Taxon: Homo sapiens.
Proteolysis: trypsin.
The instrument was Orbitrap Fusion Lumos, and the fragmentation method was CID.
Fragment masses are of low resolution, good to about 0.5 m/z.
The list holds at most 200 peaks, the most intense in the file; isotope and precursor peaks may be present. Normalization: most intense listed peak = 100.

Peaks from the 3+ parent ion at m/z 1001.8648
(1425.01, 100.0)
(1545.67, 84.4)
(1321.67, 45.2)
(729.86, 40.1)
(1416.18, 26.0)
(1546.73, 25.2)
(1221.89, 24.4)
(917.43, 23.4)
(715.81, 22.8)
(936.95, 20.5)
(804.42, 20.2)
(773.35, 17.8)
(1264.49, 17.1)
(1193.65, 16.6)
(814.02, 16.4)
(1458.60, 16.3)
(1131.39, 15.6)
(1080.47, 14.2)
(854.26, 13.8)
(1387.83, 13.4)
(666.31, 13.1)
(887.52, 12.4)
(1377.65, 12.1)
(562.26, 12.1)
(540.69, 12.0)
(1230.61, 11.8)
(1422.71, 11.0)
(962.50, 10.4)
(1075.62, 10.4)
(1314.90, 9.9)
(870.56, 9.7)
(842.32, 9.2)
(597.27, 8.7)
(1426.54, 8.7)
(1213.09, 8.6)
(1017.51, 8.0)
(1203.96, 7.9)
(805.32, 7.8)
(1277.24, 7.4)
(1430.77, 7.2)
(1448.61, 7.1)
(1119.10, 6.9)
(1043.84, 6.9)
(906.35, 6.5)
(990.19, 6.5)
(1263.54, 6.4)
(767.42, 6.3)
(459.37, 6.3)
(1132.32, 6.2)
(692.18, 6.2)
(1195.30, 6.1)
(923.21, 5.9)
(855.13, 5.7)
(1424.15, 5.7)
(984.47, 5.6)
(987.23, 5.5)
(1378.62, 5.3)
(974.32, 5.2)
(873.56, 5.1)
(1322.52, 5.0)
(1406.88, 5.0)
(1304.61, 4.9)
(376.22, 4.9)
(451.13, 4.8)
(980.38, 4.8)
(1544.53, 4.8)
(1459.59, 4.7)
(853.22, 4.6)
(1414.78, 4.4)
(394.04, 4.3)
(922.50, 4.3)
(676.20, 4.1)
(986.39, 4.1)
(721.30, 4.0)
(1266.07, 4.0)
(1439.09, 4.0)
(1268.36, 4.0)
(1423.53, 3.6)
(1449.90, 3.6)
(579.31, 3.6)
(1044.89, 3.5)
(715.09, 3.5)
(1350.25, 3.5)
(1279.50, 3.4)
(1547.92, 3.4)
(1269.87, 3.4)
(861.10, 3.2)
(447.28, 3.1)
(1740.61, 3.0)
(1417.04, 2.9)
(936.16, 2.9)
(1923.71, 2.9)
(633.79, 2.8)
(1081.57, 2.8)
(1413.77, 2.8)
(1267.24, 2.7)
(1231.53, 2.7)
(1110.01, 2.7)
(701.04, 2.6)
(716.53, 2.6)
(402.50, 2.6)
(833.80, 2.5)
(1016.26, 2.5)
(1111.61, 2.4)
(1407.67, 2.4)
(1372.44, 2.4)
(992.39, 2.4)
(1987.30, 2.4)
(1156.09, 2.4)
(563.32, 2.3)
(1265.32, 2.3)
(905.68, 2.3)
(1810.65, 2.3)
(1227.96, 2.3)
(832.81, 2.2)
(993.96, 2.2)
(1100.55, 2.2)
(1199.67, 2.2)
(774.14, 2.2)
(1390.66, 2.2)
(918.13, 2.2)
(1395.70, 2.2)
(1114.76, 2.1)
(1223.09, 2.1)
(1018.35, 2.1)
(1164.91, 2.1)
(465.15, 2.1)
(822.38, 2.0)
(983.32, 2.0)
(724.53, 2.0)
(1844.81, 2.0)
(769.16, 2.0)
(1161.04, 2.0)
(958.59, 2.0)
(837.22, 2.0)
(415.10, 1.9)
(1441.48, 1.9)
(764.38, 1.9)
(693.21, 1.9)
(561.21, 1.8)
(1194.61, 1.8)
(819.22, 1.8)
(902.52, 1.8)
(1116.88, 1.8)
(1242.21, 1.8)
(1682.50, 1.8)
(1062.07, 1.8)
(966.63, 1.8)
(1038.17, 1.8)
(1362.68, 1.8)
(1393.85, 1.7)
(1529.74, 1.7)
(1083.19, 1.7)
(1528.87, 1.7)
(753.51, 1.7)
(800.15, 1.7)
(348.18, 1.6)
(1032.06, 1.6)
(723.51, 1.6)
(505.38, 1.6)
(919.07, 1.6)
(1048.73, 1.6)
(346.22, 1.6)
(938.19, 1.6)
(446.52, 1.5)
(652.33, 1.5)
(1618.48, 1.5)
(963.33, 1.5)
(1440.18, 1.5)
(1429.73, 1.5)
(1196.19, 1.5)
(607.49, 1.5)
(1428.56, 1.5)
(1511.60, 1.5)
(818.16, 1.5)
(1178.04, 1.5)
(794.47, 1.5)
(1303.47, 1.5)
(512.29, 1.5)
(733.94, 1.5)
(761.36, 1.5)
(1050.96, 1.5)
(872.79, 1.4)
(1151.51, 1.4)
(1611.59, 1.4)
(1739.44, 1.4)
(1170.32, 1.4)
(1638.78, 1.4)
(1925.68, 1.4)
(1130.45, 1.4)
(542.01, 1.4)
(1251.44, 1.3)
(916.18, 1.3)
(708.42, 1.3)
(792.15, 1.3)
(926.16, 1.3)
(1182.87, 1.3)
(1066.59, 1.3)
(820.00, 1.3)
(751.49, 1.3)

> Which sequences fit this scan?
[+304.2071]-AADNQIYIAGHPAFVNYSTSQK[+304.2071]
Conf.: 99%

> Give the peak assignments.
{"451.13": "y1", "579.31": "y2", "666.31": "y3", "767.42": "y4", "854.26": "y5", "1017.51": "y6", "1131.39": "y7", "1230.61": "y8", "1377.65": "y9", "1448.61": "y10", "1545.67": "y11", "773.35": "y11++", "842.32": "y12++", "870.56": "y13++", "962.50": "y15++", "1100.55": "y17++", "1221.89": "y19++", "1314.90": "y21++", "376.22": "b1", "447.28": "b2", "562.26": "b3", "676.20": "b4", "804.42": "b5", "917.43": "b6", "1080.47": "b7", "540.69": "b7++", "1193.65": "b8", "597.27": "b8++", "1264.49": "b9", "1321.67": "b10", "1458.60": "b11", "729.86": "b11++", "814.02": "b13++", "887.52": "b14++", "936.95": "b15++", "993.96": "b16++", "1075.62": "b17++", "1119.10": "b18++", "1277.24": "b21++", "1304.61": "b10-NH3", "563.32": "b3 isotope", "805.32": "b5 isotope", "855.13": "y5 isotope", "1018.35": "y6 isotope", "1081.57": "b7 isotope", "1132.32": "y7 isotope", "1194.61": "b8 isotope", "1231.53": "y8 isotope", "1265.32": "b9 isotope", "1322.52": "b10 isotope", "1378.62": "y9 isotope", "1459.59": "b11 isotope", "1546.73": "y11 isotope"}

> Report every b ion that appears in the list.
b1, b2, b3, b4, b5, b6, b7, b8, b9, b10, b11, b13, b14, b15, b16, b17, b18 and b21.

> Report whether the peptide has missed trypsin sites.
There are none.

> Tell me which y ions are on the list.
y1, y2, y3, y4, y5, y6, y7, y8, y9, y10, y11, y12, y13, y15, y17, y19 and y21.